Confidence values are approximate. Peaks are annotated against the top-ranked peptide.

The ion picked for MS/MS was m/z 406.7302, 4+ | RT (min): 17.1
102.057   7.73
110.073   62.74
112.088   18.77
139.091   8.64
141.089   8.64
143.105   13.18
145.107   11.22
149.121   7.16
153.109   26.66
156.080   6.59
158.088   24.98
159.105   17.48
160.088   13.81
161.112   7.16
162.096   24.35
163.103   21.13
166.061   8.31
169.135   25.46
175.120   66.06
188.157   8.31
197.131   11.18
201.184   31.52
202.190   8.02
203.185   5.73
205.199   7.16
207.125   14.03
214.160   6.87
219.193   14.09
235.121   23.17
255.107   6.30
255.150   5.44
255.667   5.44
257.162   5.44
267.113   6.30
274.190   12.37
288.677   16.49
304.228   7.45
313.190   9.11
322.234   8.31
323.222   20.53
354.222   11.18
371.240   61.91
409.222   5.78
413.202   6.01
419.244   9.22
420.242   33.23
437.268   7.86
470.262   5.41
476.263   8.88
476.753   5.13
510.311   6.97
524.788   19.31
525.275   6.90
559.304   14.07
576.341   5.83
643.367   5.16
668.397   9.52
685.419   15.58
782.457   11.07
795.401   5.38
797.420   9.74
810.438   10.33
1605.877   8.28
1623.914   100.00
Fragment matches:
* 175.12 = y1
* 274.19 = y2
* 371.24 = y3
* 685.42 = y6
* 476.26 = y8(2+)
* 524.79 = y9(2+)
* 420.24 = b1
* 576.34 = b2
* 288.68 = b2(2+)
* 810.44 = b4
* 470.26 = b5(2+)
* 257.16 = y2-NH3
* 354.22 = y3-NH3
* 510.31 = y4-NH3
* 668.40 = y6-NH3
* 797.42 = y7-NH3
* 559.30 = b2-NH3
* 782.46 = a4
* 1623.91 = p
* 102.06 = Imm-E
* 110.07 = Imm-H
* 112.09 = Imm-R-NH3
ID: (+304.21)-DRPHEGTRPVR
Probability correct: 99%
Mods: an iTRAQ 8-plex tag on the N-terminus
Molecular formula: C61[13C]7H114N25[15N]O20
Calculated mass: 1622.8908 Da
Mass error: +0.6 ppm
Matched intensity: 51%
From protein: Coronin-1A (CORO1A, P31146)
Order not fixed by the main ion series: G6-R8

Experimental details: The origin of the sample is Homo sapiens. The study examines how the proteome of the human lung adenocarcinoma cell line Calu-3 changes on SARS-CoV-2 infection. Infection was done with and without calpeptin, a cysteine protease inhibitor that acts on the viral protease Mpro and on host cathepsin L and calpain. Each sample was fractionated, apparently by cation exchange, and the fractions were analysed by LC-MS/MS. Protein digestion was performed with trypsin. The spectra were recorded on TripleTOF 5600.